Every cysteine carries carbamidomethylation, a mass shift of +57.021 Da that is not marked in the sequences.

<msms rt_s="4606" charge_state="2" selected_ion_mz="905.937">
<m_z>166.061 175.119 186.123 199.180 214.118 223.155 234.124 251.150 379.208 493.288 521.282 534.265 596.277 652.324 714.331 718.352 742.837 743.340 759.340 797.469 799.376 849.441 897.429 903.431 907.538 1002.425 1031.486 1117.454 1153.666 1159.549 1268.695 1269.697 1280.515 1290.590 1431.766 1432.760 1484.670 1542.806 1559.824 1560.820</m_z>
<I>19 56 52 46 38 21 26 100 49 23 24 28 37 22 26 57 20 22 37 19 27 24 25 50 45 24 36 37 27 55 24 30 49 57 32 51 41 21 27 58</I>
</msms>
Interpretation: NVLGHMQQGGAPSPFDR (99%)
Calculated mass: 1809.8581 Da | Share of listed intensity explained: 45% | Backbone bonds with an ion: 10 of 16 | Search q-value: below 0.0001 | Order not shown by the fragments: N1-V2, G9-A11, P12-S13, P14-D16
Ions assigned:
175.119  y1
186.123  a2
214.118  b2
493.288  a5
521.282  b5
534.265  y4
652.324  b6
714.331  y13++
718.352  y6
742.837  y14++
743.340  y14++ isotope
799.376  y15++
897.429  precursor-NH3++
903.431  y9
1031.486  y10
1159.549  y11
1290.590  y12
1484.670  y14

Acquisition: The biological material was derived from Mus musculus. The study asks how loss of the adaptor protein GRB2 in microglia affects brain development and cerebrospinal fluid homeostasis. Whole brains from control (Grb2 fl/fl) mice and hydrocephalic mice with microglia-specific Grb2 deletion (Cx3cr1-Cre Grb2 fl/fl) were compared by label-free proteomics. Sample conditions: material: whole brain; genotype: microglia-specific Grb2 knockout (Cx3cr1-Cre Grb2 fl/fl); health: hydrocephalus. The protease used was trypsin. MS instrument: Q Exactive Plus | fragmentation: HCD.